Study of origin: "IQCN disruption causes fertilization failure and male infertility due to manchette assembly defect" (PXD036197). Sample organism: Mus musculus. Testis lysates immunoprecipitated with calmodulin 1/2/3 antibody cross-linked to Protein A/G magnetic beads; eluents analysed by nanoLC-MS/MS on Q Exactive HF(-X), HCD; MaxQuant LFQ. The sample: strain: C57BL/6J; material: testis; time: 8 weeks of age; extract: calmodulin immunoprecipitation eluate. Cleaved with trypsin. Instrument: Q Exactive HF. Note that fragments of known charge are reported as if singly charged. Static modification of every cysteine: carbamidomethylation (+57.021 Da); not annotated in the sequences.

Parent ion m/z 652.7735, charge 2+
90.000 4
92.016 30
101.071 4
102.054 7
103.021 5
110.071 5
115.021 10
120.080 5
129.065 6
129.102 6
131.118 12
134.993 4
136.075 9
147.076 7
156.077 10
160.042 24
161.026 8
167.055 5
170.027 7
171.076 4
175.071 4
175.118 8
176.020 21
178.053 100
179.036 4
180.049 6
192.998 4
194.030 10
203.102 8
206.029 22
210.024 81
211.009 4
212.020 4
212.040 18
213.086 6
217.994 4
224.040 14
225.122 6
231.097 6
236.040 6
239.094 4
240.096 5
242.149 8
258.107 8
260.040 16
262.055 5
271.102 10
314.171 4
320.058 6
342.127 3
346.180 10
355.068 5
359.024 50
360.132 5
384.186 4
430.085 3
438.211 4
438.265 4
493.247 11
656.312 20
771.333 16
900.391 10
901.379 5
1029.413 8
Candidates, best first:
* SSTEEDYFGNR (prob. 99%)
PTMs: none
Calculated mass: 1303.5317 Da
Species: Mus musculus
Neutral mass: 1303.532 Da
Peptide ends: one end was not made by the enzyme
Ions assigned: 175.118 y_1, 346.180 y_3, 493.247 y_4, 656.312 y_5, 771.333 y_6, 900.391 y_7, 1029.413 y_8, 175.071 b_2, 258.107 b_3-H2O, 147.076 a_2, 102.054 E immonium, 120.080 F immonium, 136.075 Y immonium